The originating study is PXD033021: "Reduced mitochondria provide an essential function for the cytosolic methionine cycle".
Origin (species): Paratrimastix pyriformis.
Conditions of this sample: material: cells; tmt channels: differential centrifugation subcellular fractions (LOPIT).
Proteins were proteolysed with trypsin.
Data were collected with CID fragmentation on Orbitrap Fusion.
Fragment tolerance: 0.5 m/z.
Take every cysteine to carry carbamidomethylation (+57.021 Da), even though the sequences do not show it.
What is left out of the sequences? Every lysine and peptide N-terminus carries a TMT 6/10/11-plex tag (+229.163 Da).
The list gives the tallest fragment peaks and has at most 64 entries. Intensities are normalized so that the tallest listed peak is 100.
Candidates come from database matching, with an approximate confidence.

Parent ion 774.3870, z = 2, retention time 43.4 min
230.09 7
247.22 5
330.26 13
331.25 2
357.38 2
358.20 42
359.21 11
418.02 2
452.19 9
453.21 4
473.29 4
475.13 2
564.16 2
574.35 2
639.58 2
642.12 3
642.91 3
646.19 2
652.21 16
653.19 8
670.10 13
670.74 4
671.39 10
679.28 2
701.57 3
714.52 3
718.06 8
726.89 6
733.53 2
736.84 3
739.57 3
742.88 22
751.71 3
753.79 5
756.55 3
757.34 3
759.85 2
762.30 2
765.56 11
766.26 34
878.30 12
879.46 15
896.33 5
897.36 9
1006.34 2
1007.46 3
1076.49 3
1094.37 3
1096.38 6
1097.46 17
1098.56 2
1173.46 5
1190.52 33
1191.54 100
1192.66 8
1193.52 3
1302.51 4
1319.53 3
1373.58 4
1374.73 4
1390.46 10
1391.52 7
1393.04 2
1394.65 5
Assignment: QPSQPEAEYNR, probability 0.99
PTMs: only the fixed ones; Molecular formula: C63[13C]4H103N18[15N]O23; Mass error: +1.0 ppm; Matched intensity: 44%; Bond coverage: 6 of 10; Protein's organism: Paratrimastix pyriformis
Interpreted peaks:
mz,ion
358.20,b1
766.26,precursor-NH3^2
1190.52,y10
652.21,y5 or b4-H2O
879.46,b6-NH3
670.10,b4
330.26,a1
878.30,y7
765.56,precursor-H2O^2
359.21,b1 M+1
452.19,y3
1096.38,b8
896.33,b6
1173.46,y10-NH3
1374.73,b10 M+1
1373.58,b10
1076.49,y9-NH3
564.16,y4-NH3
1006.34,y8